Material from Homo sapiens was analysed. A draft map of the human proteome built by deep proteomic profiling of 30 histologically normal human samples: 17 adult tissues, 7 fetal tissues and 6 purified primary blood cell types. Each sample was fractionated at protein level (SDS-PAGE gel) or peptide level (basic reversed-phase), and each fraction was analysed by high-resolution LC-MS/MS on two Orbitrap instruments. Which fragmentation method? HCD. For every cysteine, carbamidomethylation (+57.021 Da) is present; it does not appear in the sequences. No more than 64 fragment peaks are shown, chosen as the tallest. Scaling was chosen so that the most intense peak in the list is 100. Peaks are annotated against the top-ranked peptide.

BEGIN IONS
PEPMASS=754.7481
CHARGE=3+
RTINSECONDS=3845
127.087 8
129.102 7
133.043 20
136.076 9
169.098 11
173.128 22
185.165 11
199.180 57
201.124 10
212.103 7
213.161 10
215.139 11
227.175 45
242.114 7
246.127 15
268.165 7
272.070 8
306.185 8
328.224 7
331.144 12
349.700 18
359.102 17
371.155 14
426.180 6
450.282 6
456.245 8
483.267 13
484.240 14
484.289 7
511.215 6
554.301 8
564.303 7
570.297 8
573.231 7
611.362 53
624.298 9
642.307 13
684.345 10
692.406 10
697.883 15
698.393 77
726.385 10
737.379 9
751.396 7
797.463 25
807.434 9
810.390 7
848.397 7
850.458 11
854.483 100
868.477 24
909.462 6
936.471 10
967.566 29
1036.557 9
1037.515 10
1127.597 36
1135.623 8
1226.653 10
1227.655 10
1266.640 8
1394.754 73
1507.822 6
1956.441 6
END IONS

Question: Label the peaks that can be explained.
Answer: 129.102: y1-H2O, 133.043: imm C(cam), 169.098: int. PA, 199.180: a2, 212.103: int. GPG, 215.139: int. LT, 227.175: b2, 242.114: int. PGS, 268.165: int. PAV, 306.185: y6 2+, 328.224: b3, 331.144: int. AVC, 349.700: y7 2+, 371.155: int. PGSE, 484.240: int. PGSEL, 484.289: y10 2+, 564.303: y11 2+, 611.362: y6, 697.883: y14 2+, 698.393: y7, 737.379: b8-H2O, 797.463: y8, 850.458: b9-H2O, 854.483: y9, 868.477: b9, 967.566: y10, 1036.557: b11, 1127.597: y11, 1394.754: y14

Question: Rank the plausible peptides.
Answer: LLTGPGSELPAVCIGVSPGRPGK 0.99

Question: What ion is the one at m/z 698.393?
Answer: The annotation at m/z 698.393 is y7, which stands for the last 7 residues (SPGRPGK), charge 1+.

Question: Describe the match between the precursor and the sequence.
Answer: The calculated m/z comes out at 754.7473, for an error of +1.0 ppm.

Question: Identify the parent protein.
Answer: Mitogen-activated protein kinase kinase kinase kinase 1 (MAP4K1, Q92918), residues 662 to 684.

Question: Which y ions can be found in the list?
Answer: y6, y7, y8, y9, y10, y11 and y14.